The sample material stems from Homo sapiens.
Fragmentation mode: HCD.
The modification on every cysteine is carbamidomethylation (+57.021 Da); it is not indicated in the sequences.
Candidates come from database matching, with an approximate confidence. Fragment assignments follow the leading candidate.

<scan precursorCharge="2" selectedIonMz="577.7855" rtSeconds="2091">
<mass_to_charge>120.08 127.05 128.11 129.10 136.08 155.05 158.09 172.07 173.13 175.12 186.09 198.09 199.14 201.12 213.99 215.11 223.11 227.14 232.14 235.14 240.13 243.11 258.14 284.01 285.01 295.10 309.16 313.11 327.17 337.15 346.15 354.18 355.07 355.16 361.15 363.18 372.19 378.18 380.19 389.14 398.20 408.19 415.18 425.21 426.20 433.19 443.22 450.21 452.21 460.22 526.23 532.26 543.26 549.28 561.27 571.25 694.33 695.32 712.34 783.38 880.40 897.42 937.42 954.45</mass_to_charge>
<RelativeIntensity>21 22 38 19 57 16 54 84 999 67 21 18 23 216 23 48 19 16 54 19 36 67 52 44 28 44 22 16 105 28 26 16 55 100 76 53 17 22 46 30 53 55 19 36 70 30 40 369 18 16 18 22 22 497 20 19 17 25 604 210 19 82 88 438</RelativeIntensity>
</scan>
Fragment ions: y(1) +R 175.12; y(2) +G 232.14; y(3) +M 363.18; y(4) +S 450.21; y(5) +V 549.28; y(6) +Y 712.34; y(7) +A 783.38; y(8) +N 897.42; y(9) +G 954.45; b(2) +SL 201.12; b(3) +G 258.14; b(4) +N 372.19; b(5) +A 443.22; y(1)-NH3 158.09; y(2)-NH3 215.11; y(3)-NH3 346.15; y(4)-NH3 433.19; y(5)-NH3 532.26; y(6)-H2O 694.33; y(6)-NH3 695.32; y(8)-NH3 880.40; y(9)-NH3 937.42; b(3)-H2O 240.13; b(4)-H2O 354.18; b(4)-NH3 355.16; b(5)-H2O 425.21; b(5)-NH3 426.20; a(2) 173.13; internal-GN 172.07; internal-NA 186.09; internal-GNA 243.11; imm Y 136.08
Top hit: SLGNAYVSMGR
Match confidence: confident, 99%
Modifications: none; Theoretical neutral mass: 1153.5550 Da; Precursor error: +1.3 ppm; Explained intensity: 82%; Bonds covered: 9 of 10; Source protein: G-protein-signaling modulator 1 (GPSM1, Q86YR5); Species: Homo sapiens; Observed mass: 1153.556 Da; Residues the ladder does not order: S1-L2